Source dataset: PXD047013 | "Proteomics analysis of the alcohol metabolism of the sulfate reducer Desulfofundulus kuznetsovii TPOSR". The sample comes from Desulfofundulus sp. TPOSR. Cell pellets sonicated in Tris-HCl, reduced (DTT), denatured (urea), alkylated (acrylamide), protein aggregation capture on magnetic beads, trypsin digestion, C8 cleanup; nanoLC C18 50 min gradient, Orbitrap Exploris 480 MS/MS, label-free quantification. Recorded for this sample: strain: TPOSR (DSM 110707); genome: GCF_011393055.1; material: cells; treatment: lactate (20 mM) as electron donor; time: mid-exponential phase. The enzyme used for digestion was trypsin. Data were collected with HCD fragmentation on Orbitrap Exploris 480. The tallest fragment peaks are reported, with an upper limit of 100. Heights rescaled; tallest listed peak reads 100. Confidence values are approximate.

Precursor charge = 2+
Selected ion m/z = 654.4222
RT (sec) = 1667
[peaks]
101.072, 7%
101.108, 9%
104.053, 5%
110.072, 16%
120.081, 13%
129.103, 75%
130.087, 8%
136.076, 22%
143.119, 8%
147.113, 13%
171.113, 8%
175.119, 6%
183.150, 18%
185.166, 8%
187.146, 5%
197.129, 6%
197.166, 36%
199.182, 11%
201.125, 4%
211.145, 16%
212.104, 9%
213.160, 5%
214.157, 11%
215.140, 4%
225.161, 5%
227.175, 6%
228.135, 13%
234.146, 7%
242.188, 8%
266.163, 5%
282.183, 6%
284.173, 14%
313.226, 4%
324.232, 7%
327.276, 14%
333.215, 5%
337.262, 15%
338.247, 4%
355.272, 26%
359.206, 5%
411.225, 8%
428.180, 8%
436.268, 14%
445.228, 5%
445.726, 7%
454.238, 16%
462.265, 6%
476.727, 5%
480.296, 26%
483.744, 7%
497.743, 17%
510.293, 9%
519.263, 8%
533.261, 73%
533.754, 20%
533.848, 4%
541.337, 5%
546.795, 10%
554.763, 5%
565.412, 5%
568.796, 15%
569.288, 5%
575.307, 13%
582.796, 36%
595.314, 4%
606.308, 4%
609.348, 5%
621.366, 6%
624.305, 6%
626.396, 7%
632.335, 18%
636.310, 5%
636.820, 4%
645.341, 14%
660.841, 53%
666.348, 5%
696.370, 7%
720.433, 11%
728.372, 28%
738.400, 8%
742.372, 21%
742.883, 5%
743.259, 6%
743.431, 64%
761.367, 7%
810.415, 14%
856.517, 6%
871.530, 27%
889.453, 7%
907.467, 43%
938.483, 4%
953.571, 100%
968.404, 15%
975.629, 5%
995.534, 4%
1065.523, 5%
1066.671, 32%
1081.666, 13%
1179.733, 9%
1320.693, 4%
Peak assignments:
a1 101.108
y1-H2O 129.103
y1-NH3 130.087
y1 147.113
b2-NH3 225.161
y2 234.146
b2 242.188
internal IPA 282.183
internal ILP 324.232
a3 327.276
y3 333.215
b3-H2O 337.262
b3-NH3 338.247
b3 355.272
internal PAIE 411.225
y4-NH3 445.228
internal PAIEV 510.293
b5 565.412
internal PIPAIE 621.366
y7 743.431
y8 856.517
y9 953.571
b9 975.629
y11 1179.733
Suggested sequence: KILPIPAIEVSK (prob. 0.99)
PTMs: none
Molecular formula: C62H110N14O16
Calculated mass: 1306.8224 Da
Error: +5.7 ppm
Share of listed intensity explained: 30%
Bonds covered: 8 of 11
Protein match: Ketoisovalerate oxidoreductase (GFC01_08270, A0A6N7IQB5)
Residues: 112-123